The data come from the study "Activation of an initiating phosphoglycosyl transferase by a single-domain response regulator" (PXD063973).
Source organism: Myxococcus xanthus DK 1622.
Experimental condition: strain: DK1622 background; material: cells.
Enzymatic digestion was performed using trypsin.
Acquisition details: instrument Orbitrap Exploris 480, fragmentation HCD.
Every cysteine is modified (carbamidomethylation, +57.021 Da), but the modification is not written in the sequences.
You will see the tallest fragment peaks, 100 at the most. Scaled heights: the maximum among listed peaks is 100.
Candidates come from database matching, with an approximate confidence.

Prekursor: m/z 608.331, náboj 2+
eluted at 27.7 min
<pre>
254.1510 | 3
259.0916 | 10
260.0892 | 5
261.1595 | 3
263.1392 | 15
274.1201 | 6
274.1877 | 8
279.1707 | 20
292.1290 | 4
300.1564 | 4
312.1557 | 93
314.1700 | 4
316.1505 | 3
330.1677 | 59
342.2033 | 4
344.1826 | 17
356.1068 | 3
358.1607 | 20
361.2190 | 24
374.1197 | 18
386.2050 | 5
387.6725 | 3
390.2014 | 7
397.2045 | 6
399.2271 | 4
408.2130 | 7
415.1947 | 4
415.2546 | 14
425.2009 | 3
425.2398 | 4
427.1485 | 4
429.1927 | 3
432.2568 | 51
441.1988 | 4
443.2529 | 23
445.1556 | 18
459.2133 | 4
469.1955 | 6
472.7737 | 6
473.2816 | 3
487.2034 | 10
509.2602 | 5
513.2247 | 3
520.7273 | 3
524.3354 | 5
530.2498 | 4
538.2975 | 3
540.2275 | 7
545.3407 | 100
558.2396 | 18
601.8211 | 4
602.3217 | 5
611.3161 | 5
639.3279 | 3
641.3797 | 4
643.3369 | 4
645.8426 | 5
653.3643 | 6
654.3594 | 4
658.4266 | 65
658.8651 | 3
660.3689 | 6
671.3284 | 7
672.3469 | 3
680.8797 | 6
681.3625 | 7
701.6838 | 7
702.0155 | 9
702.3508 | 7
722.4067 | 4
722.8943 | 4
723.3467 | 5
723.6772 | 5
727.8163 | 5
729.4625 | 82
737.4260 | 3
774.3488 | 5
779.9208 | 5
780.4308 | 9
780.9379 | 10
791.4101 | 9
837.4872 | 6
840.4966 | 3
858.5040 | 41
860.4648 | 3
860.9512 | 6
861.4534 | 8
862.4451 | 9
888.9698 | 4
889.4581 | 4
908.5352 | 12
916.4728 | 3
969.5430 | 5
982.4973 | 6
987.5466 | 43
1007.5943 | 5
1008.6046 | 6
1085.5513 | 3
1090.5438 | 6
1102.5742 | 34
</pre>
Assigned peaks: 274.1877 -> y2 | 361.2190 -> y3 | 432.2568 -> y4 | 545.3407 -> y5 | 658.4266 -> y6 | 729.4625 -> y7 | 858.5040 -> y8 | 987.5466 -> y9 | 1102.5742 -> y10 | 358.1607 -> b3 | 487.2034 -> b4 | 558.2396 -> b5 | 671.3284 -> b6 | 840.4966 -> y8-H2O | 969.5430 -> y9-H2O | 1085.5513 -> y10-NH3 | 469.1955 -> b4-H2O | 540.2275 -> b5-H2O | 330.1677 -> a3 | 530.2498 -> a5 | 259.0916 -> internal EE | 314.1700 -> internal EAI | 356.1068 -> internal DEE-H2O | 374.1197 -> internal DEE | 445.1556 -> internal DEEA
Putative IDs:
  LDEEAILASVR (confidence 0.99)
Molecular formula: C52H90N14O19
Theoretical neutral mass: 1214.6507 Da
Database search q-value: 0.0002
Protein match: Pyruvate dehydrogenase complex, E1 component, pyruvate dehydrogenase, beta subunit (pdhB, Q1D8Y7)
Position in protein: 241-251
Taxon: Myxococcus xanthus